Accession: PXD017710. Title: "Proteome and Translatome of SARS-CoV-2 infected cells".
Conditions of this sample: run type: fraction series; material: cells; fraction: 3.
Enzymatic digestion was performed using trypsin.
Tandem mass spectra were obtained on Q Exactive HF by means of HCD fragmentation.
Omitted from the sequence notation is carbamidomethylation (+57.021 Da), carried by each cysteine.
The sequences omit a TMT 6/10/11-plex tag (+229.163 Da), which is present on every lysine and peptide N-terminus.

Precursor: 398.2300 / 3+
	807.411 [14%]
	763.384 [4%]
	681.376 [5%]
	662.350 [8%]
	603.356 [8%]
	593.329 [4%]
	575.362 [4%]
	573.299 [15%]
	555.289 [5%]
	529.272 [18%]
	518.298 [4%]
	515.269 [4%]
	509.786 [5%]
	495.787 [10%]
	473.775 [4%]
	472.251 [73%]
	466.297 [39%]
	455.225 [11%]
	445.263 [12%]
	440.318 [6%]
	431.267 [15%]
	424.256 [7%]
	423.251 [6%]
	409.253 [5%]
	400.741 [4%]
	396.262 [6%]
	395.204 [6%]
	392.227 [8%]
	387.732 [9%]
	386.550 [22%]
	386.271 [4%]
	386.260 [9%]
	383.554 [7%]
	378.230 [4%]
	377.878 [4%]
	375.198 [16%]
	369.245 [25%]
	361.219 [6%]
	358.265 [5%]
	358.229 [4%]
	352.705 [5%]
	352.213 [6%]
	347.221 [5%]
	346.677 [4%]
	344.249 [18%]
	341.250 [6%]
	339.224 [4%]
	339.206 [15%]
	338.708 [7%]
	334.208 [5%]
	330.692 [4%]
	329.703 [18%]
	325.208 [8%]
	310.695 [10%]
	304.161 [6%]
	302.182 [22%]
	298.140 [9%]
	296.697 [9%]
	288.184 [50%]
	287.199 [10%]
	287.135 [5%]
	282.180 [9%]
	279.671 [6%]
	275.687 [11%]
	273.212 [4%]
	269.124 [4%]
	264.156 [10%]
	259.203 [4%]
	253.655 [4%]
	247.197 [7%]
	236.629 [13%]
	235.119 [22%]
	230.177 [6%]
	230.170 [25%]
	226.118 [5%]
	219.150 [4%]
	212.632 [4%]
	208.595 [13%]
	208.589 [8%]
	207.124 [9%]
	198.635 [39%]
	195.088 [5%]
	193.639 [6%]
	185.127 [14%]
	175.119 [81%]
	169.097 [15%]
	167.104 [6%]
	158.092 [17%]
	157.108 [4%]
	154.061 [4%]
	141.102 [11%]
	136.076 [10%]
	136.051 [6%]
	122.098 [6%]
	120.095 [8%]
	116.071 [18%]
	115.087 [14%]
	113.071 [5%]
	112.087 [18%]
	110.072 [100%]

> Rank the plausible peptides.
RPHTPAER
Est. probability: 0.99

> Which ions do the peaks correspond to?
110.07  imm(H)
175.12  y1
472.25  y4
466.30  b2-NH3
230.17  whole tag
302.18  b3-NH3^2
235.12  internal PH
112.09  imm(R-NH3)
158.09  y1-NH3
375.20  y3
169.10  internal PA
573.30  y5
807.41  y7
236.63  y4^2
445.26  b6^2
455.23  y4-NH3
141.10  internal PA-CO
310.70  b3^2
207.12  internal PH-CO
298.14  internal PAE
603.36  b3-NH3
392.23  precursor-H2O^3
193.64  b1^2
304.16  y2
361.22  b4^2
395.20  y7-H2O^2
352.21  b4-H2O^2
352.71  b4-NH3^2
555.29  y5-H2O
509.79  b7^2
287.14  y2-NH3
400.74  b5-H2O^2
346.68  y6-H2O^2
157.11  y1-H2O
386.27  b1